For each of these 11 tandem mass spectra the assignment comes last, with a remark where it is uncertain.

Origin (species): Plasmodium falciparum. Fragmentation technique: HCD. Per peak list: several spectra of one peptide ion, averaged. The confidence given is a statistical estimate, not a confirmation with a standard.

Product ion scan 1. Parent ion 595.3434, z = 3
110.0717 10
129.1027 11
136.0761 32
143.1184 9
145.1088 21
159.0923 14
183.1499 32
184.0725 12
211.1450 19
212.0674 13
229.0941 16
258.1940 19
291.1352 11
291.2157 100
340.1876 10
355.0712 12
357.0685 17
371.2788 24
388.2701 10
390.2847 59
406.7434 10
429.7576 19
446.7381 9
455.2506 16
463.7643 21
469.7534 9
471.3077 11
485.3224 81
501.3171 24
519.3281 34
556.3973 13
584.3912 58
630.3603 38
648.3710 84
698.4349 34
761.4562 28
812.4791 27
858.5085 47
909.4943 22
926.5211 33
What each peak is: y1 +K(itraq4) (291.22), y2 +V (390.28), y3 +E (519.33), y4 +E (648.37), y5 +L (761.46), y6 +P (858.51), y6++ (429.76), b1 +(itraq4)-L (258.19), b2 +I (371.28), b3 +N (485.32), b4 +V (584.39), b5 +N (698.43), b6 +N (812.48), b7 +N (926.52), y3-H2O (501.32), y4-H2O (630.36), b7-NH3 (909.49), a4 (556.40), int. PL-CO (183.15), int. PL (211.15), int. NN (229.09), int. PLE (340.19), intact tag (145.11)
Sequences that fit: {"(itraq4)-LINVNNNPLEEVK(itraq4)": "very high, 99%"}
Elemental formula: C73[13C]6H134N20[15N]2O24

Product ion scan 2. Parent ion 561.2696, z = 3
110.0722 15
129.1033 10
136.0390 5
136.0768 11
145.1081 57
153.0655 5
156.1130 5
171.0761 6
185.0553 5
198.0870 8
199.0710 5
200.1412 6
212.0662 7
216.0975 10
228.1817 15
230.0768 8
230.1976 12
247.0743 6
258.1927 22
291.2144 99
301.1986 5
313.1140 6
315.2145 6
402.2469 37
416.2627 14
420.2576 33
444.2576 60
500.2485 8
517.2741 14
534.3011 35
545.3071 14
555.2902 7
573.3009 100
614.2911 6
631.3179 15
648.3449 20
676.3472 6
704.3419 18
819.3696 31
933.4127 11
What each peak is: y1 +K(itraq4) (291.21), y2 +E (420.26), y3 +N (534.30), y4 +N (648.34), b1 +(itraq4)-L (258.19), b2 +G (315.21), b3 +E (444.26), b4 +E (573.30), b5 +M (704.34), b6 +D (819.37), b7 +N (933.41), y2-H2O (402.25), y3-NH3 (517.27), y4-NH3 (631.32), b4-H2O (555.29), a1 (230.20), a3 (416.26), a4 (545.31), a5 (676.35), int. NT-H2O (198.09), int. NT (216.10), int. DN (230.08), int. MD (247.07), intact tag (145.11)
Sequences that fit: {"(itraq4)-LGEEMDNTNNEK(itraq4)": "very high, 99%"}
Elemental formula: C62[13C]6H112N18[15N]2O27S

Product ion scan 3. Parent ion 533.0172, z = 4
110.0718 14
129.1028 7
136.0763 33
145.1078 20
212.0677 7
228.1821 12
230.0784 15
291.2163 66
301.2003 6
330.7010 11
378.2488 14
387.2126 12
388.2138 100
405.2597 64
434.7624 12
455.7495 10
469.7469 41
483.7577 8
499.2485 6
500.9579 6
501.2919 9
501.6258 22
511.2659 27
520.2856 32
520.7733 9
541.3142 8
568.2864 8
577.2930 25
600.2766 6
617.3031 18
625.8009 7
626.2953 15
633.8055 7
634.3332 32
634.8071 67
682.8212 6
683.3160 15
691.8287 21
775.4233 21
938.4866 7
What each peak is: y1 +K(itraq4) (291.22), y2 +N (405.26), y3 +D (520.29), y4 +N (634.33), b3++ +(itraq4)-K(itraq4)NE (330.70), b4 +D (775.42), b4++ (388.21), b5 +Y (938.49), b5++ (469.75), b7++ +TN (577.29), b8++ +D (634.81), b9++ +N (691.83), y4-NH3 (617.30), b6-H2O++ (511.27), b7-H2O++ (568.29), b8-H2O++ (625.80), b8-NH3++ (626.30), b9-H2O++ (682.82), b9-NH3++ (683.32), int. ND (230.08), imm Y (136.08), intact tag (145.11)
Sequences that fit: {"(itraq4)-K(itraq4)NEDYTNDNLNDNK(itraq4)": "very high, 99%"}
Elemental formula: C80[13C]9H141N24[15N]3O33

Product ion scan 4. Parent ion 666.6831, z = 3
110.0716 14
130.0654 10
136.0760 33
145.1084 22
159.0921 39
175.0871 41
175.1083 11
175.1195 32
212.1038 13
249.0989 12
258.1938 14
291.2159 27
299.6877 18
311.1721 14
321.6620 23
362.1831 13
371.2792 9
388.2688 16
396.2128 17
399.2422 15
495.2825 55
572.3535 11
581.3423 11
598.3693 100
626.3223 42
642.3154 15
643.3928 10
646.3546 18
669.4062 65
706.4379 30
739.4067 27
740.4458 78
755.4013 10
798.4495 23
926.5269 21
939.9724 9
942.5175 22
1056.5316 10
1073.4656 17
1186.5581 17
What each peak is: y1 +R (175.12), y5 (598.37), y5++ (299.69), y6 +A (669.41), y7 +A (740.45), y8 +W(ox) (942.52), b2 +(itraq4)-HN (396.21), b3 +V (495.28), b4 +M (626.32), b5 +I (739.41), b8 +STE (1056.53), y5-NH3 (581.34), int. PN (212.10), int. PNV (311.17), imm H (110.07), imm W (159.09), intact tag (145.11)
Sequences that fit: {"(itraq4)-HNVMISTEW(ox)AAPNVLR": "moderate, 70%", "(itraq4)-HNVM(ox)ISTEWAAPNVLR": "very low, 30%"}

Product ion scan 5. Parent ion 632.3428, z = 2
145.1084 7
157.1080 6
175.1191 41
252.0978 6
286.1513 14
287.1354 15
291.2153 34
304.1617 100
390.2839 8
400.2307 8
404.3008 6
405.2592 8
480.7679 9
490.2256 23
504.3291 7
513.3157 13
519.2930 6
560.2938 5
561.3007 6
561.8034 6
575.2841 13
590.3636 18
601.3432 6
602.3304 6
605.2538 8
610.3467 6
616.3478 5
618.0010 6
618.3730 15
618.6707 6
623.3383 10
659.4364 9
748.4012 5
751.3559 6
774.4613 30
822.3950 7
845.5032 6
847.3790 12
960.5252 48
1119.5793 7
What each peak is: y1 +R (175.12), y2 +E (304.16), y4 +AD (490.23), y5 +D (605.25), y7 +LE (847.38), b3 +(itraq4)-K(itraq4)LE (659.44), b4 +D (774.46), b5 +A (845.50), b6 +D (960.53), b6++ (480.77), y1-H2O (157.11), y2-H2O (286.15), y2-NH3 (287.14), prec-H2O++ (623.34), intact tag (145.11)
Sequences that fit: {"(itraq4)-K(itraq4)LEDADER": "very high, 99%"}
Elemental formula: C47[13C]6H90N14[15N]2O19

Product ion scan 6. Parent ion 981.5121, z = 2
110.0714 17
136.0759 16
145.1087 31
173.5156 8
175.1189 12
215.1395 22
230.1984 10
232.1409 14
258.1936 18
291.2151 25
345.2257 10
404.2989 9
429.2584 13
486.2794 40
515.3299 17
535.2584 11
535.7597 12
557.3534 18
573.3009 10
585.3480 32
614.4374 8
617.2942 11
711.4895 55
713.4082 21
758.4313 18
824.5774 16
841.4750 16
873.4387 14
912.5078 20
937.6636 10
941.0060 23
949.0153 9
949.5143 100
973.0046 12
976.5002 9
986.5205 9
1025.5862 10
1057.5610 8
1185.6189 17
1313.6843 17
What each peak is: y1 +R (175.12), y2 +G (232.14), y3 +L (345.23), y5 +GL (515.33), y7 +GW (758.43), y9 +AM(ox) (976.50), b1 +(itraq4)-L (258.19), b3 +GN (429.26), b4 +G (486.28), b5 +V (585.35), b6 +Q (713.41), b7 +C(cam) (873.44), b8 +L (986.52), b9 +A (1057.56), y8-CH4SO (841.48), y9-CH4SO (912.51), y10-CH4SO (1025.59), y11-CH4SO (1185.62), y12-CH4SO (1313.68), a1 (230.20), a5 (557.35), prec-CH4SO++ (949.51), prec-NH3++ (973.00), intact tag (145.11)
Sequences that fit: {"(itraq4)-LGNGVQC(cam)LAM(ox)GWGLLGR": "high, 90%", "(itraq4)-LGNGVQC(cam)LAMGW(ox)GLLGR": "very low, 5%"}
Elemental formula: C82[13C]3H140N25[15N]O23S2

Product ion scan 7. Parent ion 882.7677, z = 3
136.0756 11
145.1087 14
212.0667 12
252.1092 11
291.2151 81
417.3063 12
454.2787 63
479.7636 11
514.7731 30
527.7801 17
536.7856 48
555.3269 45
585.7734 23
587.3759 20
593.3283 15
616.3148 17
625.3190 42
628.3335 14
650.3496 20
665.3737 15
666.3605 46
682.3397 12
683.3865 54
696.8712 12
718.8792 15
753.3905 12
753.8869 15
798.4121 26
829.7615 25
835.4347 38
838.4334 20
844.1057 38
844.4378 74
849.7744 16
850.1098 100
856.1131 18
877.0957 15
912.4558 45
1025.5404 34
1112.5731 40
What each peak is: y1 +K(itraq4) (291.22), y2 +Y (454.28), y3 +T (555.33), y4 +Q (683.39), y5 +D (798.41), y6 +N (912.46), y7 +L (1025.54), y8 +S (1112.57), y9++ +H (625.32), y10++ +N (682.34), b1 +(itraq4)-K(itraq4) (417.31), b7++ (585.77), y4-H2O (665.37), y4-NH3 (666.36), y9-H2O++ (616.31), b3-H3PO4 (587.38), b6-H3PO4++ (479.76), b7-H3PO4++ (536.79), b8-H3PO4++ (593.33), b9-H3PO4++ (650.35), b10-H3PO4++ (718.88), prec-H3PO4+++ (850.11), prec-NH3+++ (877.10), int. NH (252.11), imm Y (136.08), intact tag (145.11)
Sequences that fit: {"(itraq4)-K(itraq4)TS(ph)QNENINHSLNDQTYK(itraq4)": "moderate, 80%", "(itraq4)-K(itraq4)T(ph)SQNENINHSLNDQTYK(itraq4)": "very low, 15%"}

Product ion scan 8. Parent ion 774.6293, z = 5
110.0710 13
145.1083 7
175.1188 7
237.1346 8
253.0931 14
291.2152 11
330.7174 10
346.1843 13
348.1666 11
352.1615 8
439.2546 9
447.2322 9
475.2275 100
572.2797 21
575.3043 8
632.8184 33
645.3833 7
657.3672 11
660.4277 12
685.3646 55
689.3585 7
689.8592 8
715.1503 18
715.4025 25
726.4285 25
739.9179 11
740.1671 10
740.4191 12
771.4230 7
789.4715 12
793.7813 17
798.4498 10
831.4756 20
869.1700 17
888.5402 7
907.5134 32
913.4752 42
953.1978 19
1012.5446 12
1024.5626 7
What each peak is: y1 +R (175.12), y4 +VNK(itraq4) (660.43), y4++ (330.72), y5 +E (789.47), y6 +V (888.54), y14+++ (726.43), y16+++ +SD (793.78), y17+++ +I (831.48), y18+++ +L (869.17), y19+++ +D (907.51), y20+++ +H (953.20), y22+++ +DV (1024.56), b3 +(itraq4)-GSG (346.18), b4 +E (475.23), b5 +P (572.28), b6 +L (685.36), b7 +I (798.45), b8 +D (913.48), b9 +V (1012.54), b10++ +H (575.30), b11++ +D (632.82), b12++ +L (689.36), a4 (447.23), a6 (657.37), int. VH (237.13), int. HD (253.09), int. DVH (352.16), int. PLID (439.25), imm H (110.07), intact tag (145.11), b12++ 13C (689.86)
Sequences that fit: {"(itraq4)-GSGEPLIDVHDLISDMIK(itraq4)K(itraq4)EEELVEVNK(itraq4)R": "very high, 99%"}
Elemental formula: C158[13C]12H286N42[15N]4O53S

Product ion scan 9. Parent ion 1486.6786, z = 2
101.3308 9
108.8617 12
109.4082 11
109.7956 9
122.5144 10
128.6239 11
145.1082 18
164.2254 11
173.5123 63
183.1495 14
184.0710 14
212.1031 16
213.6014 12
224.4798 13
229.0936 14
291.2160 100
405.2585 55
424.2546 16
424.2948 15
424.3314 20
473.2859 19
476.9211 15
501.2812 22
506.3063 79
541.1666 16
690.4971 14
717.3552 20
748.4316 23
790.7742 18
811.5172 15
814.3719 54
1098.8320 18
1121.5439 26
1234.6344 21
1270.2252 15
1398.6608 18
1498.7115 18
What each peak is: y1 +K(itraq4) (291.22), y2 +N (405.26), y3 +T (506.31), y5 +EI (748.43), y8 +DEE (1121.54), y9 +L (1234.63), b3 +(itraq4)-LNE (501.28), b6-H3PO4 (814.37), a3 (473.29), int. NN (229.09), intact tag (145.11)
Sequences that fit: {"(itraq4)-LNEES(ph)DENNNLEILDEEEITNK(itraq4)": "high, 90%"}
Elemental formula: C114[13C]6H195N30[15N]2O53P

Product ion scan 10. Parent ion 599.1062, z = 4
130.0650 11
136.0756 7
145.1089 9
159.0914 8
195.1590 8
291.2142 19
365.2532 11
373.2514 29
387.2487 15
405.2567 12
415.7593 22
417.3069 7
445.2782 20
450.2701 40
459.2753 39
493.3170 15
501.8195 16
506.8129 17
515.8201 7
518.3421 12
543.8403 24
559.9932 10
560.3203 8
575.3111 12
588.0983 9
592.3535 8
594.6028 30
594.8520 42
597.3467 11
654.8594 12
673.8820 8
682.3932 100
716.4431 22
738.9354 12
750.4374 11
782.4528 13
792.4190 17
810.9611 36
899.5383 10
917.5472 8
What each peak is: y1 +K(itraq4) (291.21), y2 +N (405.26), y3 +I (518.34), y5 +PT (716.44), y7++ +LR (493.32), y8++ +T (543.84), y10++ +YN (682.39), y11++ +I (738.94), y12++ +S (782.45), y13++ +G (810.96), b1 +(itraq4)-K(itraq4) (417.31), b4++ +IGW (387.25), b5++ +G (415.76), b6 +S (917.55), b6++ (459.28), b7++ +I (515.82), b8++ +Y (597.35), b12+++ (559.99), y10-NH3++ (673.88), b6-H2O (899.54), b6-H2O++ (450.27), b7-H2O++ (506.81), prec-H2O++++ (594.60), prec-NH3++++ (594.85), imm Y (136.08), imm W (159.09), intact tag (145.11), b12+++ 13C (560.32)
Sequences that fit: {"(itraq4)-K(itraq4)IGWGSIYNTLRPTINK(itraq4)": "very high, 99%"}
Elemental formula: C102[13C]9H181N28[15N]3O27

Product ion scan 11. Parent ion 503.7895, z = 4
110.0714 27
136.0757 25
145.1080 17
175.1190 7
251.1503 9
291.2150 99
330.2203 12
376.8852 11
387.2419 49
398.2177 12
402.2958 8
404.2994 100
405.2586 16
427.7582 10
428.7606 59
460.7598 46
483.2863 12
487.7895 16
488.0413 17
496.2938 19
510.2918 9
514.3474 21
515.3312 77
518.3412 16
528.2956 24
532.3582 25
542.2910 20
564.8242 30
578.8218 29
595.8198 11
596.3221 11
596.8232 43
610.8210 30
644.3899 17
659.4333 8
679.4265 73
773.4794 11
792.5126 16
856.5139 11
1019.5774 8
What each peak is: y1 +K(itraq4) (291.22), y2 +L (404.30), y3 +Q (532.36), y4 +F (679.43), y5 +L (792.51), b3 +(itraq4)-K(itraq4)LE (659.43), b3++ (330.22), b4 +N (773.48), b4++ (387.24), b5++ +M(ox) (460.76), b6++ +Y (542.29), b7++ +H (610.82), y3-H2O (514.35), y3-NH3 (515.33), b5-CH4SO (856.51), b6-CH4SO (1019.58), prec-CH4SO++++ (487.79), int. HL (251.15), int. HLF (398.22), imm H (110.07), imm Y (136.08), intact tag (145.11), prec-CH4SO++++ 13C (488.04)
Sequences that fit: {"(itraq4)-K(itraq4)LENM(ox)YHLFQLK(itraq4)": "very high, 99%"}
Elemental formula: C85[13C]9H150N21[15N]3O22S